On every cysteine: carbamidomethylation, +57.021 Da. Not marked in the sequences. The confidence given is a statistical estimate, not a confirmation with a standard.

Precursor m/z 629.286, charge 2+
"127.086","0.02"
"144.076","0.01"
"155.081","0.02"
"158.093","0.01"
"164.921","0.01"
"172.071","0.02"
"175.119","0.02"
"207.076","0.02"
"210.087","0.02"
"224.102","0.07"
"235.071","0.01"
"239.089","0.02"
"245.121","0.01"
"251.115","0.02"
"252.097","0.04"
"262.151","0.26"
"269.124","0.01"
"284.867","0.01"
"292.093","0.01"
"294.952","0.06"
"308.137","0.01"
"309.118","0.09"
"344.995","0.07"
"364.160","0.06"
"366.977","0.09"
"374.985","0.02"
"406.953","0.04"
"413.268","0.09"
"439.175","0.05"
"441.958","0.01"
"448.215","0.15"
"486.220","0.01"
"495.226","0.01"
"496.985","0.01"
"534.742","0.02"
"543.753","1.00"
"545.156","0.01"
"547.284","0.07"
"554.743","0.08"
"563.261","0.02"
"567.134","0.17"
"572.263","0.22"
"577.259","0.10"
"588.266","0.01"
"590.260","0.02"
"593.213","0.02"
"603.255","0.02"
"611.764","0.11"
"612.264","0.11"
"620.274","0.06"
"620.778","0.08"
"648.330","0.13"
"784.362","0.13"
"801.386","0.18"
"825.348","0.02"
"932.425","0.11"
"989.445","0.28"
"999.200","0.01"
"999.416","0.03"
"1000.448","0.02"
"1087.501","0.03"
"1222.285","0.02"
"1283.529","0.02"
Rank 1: NGPGM[Oxidation]HTVGESR, probability 60%; or NGPGMH[Oxidation]TVGESR, probability 35%
From protein: Beta,beta-carotene 15,15'-dioxygenase (BCO1, Q9HAY6); Organism: Homo sapiens
Assigned peaks for the first candidate:
543.753: y10++
989.445: y9+
262.151: y2+
572.263: y11++
448.215: y4+
648.330: y6+
932.425: y8+
309.118: b4-NH3+
620.778: p-H2O++ 13C
547.284: y5+
620.274: p-H2O++
439.175: PGM[Oxidation]H internal
252.097: b3-NH3+
563.261: y11-H2O++
155.081: GP internal
175.119: y1+
534.742: y10-H2O++
251.115: b3-H2O+
127.086: GP-CO internal
172.071: b2+
593.213: b6-NH3+
269.124: b3+
495.226: y9++
308.137: b4-H2O+
486.220: y9-H2O++
245.121: y2-NH3+
144.076: a2+
158.093: y1-NH3+

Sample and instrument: The biological material was derived from Homo sapiens. The digestion used trypsin. The technique used to fragment the peptides was HCD.